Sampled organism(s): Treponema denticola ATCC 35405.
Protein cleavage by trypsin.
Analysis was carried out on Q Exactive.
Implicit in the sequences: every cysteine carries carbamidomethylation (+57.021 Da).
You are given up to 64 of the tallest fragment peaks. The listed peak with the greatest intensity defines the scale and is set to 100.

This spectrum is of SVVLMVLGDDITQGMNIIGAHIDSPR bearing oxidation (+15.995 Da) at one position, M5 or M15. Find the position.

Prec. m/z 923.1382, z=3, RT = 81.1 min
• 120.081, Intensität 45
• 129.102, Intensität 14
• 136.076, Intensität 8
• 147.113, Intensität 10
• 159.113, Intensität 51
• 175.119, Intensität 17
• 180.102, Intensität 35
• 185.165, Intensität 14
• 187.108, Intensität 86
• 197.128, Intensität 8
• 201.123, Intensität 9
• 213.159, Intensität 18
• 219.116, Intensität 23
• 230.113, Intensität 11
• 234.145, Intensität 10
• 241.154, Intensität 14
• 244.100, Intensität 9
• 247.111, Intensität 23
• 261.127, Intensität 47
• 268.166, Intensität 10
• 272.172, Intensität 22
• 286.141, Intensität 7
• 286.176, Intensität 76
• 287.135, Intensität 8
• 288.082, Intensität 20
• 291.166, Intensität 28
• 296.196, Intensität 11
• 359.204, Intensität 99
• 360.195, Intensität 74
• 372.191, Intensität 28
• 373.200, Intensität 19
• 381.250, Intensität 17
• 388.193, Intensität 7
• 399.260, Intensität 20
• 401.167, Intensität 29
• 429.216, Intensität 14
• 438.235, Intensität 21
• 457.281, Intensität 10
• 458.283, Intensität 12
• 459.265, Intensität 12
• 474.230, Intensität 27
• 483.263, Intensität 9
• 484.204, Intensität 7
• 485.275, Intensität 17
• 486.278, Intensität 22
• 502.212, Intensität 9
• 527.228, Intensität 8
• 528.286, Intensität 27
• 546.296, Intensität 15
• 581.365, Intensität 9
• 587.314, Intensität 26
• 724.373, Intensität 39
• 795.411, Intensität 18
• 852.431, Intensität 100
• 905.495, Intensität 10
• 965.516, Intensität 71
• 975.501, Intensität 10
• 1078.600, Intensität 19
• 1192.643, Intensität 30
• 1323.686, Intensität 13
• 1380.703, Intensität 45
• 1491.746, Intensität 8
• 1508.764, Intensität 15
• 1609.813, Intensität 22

The observation of b5 at 546.296, y13 at 1380.703 and y15 at 1609.813 is consistent with M5 and inconsistent with M15. The modification sits at M5, so the peptide is SVVLM[Oxidation]VLGDDITQGMNIIGAHIDSPR.

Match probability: 0.99
Assignments:
a2	159.11
y1	175.12
VL-CO internal	185.17
b2	187.11
VL internal	213.16
M[Oxidation]V-CO internal	219.12
TQ internal	230.11
M[Oxidation]V internal	247.11
LM[Oxidation] internal	261.13
b3-H2O	268.17
y2	272.17
LGD internal	286.14
b3	286.18
TQG internal	287.14
GDD internal	288.08
y3	359.20
VLM[Oxidation] internal	360.20
b4-H2O	381.25
b4	399.26
LGDD internal	401.17
VVLM[Oxidation] internal	459.27
y4	474.23
y9^2+	483.26
b5-H2O	528.29
b5	546.30
b6-CH4SO	581.37
y5	587.31
y6	724.37
y7	795.41
y8	852.43
y9	965.52
y10	1078.60
y11	1192.64
y12	1323.69
y13	1380.70
y14-NH3	1491.75
y14	1508.76
y15	1609.81